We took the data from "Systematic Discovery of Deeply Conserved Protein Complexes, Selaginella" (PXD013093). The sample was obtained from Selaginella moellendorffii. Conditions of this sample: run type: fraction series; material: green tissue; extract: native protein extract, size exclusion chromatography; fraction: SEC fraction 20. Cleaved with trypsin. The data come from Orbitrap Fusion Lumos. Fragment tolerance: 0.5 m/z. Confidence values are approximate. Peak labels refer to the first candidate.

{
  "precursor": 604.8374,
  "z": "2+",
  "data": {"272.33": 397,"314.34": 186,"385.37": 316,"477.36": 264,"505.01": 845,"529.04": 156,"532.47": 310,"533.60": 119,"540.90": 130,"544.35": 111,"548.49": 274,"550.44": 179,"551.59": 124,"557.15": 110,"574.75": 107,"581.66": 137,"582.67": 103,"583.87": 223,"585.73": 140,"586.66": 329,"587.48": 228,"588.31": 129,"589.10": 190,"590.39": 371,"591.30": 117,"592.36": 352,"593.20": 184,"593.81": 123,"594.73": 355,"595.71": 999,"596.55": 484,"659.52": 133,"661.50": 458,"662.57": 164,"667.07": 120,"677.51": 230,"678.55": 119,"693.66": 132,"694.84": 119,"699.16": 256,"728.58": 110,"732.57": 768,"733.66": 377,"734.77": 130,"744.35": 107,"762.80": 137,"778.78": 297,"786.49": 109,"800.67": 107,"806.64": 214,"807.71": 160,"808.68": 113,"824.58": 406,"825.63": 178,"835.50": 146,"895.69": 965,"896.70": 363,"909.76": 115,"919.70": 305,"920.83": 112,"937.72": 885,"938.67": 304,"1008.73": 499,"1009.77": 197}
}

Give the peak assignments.
272.33 (y2) | 385.37 (y3) | 532.47 (y4) | 661.50 (y5) | 732.57 (y6) | 895.69 (y7) | 1008.73 (y8) | 505.01 (y8++) | 314.34 (b3) | 477.36 (b4) | 548.49 (b5) | 677.51 (b6) | 824.58 (b7) | 937.72 (b8) | 659.52 (b6-H2O) | 806.64 (b7-H2O) | 595.71 (precursor-H2O++) | 533.60 (y4 M+1) | 662.57 (y5 M+1) | 678.55 (b6 M+1) | 733.66 (y6 M+1) | 825.63 (b7 M+1) | 896.70 (y7 M+1) | 938.67 (b8 M+1) | 1009.77 (y8 M+1)

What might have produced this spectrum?
SLLYAEFLPR
Assignment confidence: 0.99
Other candidates: none found